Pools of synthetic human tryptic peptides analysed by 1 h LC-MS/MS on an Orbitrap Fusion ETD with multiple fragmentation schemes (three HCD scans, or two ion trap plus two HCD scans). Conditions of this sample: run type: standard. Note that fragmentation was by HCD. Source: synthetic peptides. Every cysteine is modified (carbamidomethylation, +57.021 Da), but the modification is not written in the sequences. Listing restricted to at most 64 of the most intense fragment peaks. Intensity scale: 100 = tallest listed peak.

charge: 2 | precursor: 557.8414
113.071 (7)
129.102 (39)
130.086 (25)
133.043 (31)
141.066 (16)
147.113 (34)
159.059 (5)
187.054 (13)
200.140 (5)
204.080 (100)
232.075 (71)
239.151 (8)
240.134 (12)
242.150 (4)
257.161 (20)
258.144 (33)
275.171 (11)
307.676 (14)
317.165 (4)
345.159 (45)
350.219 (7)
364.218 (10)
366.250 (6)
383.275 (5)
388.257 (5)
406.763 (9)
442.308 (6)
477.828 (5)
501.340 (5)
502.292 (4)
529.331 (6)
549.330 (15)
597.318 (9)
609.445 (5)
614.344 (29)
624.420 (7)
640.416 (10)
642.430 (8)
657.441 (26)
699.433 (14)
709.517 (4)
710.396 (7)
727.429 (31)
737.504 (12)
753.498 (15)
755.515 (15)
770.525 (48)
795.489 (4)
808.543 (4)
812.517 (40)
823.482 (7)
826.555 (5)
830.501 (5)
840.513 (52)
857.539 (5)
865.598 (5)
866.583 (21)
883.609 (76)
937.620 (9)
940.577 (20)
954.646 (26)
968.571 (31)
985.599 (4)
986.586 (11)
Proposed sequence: CALIRLLQK
Confidence in the match: confident
Other contenders: none
Mods: only the fixed ones
Precursor mass error: -0.9 ppm
Intensity explained: 83%
Annotation: 204.080 -> a2, 883.609 -> y7, 232.075 -> b2, 840.513 -> b7, 770.525 -> y6, 345.159 -> b3, 812.517 -> a7, 129.102 -> y1-H2O, 147.113 -> y1, 258.144 -> y2-NH3, 968.571 -> b8, 133.043 -> a1, 727.429 -> b6, 614.344 -> b5, 657.441 -> y5, 954.646 -> y8, 130.086 -> y1-NH3, 866.583 -> y7-NH3, 257.161 -> y2-H2O, 940.577 -> a8, 753.498 -> y6-NH3, 549.330 -> prec-NH3++, 699.433 -> a6, 307.676 -> b5++, 275.171 -> y2, 364.218 -> b6++, 640.416 -> y5-NH3, 937.620 -> y8-NH3, 597.318 -> b5-NH3, 823.482 -> b7-NH3, 710.396 -> b6-NH3, 442.308 -> y7++, 383.275 -> internal LIR, 388.257 -> y3, 477.828 -> y8++, 501.340 -> y4, 317.165 -> a3, 242.150 -> internal LQ